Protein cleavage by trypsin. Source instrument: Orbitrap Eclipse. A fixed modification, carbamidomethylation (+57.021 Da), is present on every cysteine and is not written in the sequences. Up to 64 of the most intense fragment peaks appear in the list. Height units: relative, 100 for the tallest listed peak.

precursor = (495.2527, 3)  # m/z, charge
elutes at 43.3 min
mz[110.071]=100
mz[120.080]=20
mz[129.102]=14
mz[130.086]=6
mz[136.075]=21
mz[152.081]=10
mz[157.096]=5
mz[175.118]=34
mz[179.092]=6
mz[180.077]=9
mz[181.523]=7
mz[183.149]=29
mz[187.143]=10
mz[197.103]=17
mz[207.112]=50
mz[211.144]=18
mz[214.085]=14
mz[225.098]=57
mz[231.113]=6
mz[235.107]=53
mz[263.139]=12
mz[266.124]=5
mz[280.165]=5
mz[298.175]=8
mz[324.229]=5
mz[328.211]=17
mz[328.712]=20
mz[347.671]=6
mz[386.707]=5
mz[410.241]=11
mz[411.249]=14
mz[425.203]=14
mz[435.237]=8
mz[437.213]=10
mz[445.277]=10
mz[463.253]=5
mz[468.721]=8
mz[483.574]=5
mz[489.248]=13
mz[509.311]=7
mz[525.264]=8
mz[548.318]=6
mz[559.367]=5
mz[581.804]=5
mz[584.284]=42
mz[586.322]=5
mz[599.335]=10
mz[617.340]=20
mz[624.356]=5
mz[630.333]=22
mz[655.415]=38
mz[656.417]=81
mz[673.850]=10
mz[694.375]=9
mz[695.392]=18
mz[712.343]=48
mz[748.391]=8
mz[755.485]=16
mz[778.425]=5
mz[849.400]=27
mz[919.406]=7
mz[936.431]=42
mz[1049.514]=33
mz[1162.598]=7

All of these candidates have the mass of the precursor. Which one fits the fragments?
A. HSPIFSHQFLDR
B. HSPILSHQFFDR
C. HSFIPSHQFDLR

Option B. Tally of matched b and y ions: 9 for A, 18 for B and 4 for C.

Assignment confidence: confident, 99%
Ions assigned: imm. H = 110.071 | imm. F = 120.080 | y1 = 175.118 | int. PI-CO = 183.149 | a2 = 197.103 | int. PI = 211.144 | b2 = 225.098 | int. HQ = 266.124 | int. SPI-H2O = 280.165 | int. SPI = 298.175 | int. PIL = 324.229 | y5-H2O++ = 347.671 | b7++ = 386.707 | y6++ = 425.203 | b4 = 435.237 | y3 = 437.213 | y7++ = 468.721 | p-H2O+++ = 489.248 | y8++ = 525.264 | b5 = 548.318 | y9++ = 581.804 | y4 = 584.284 | b6-H2O = 617.340 | y10++ = 630.333 | y11++ = 673.850 | y5 = 712.343 | y6 = 849.400 | y7-NH3 = 919.406 | y7 = 936.431 | y8 = 1049.514 | y9 = 1162.598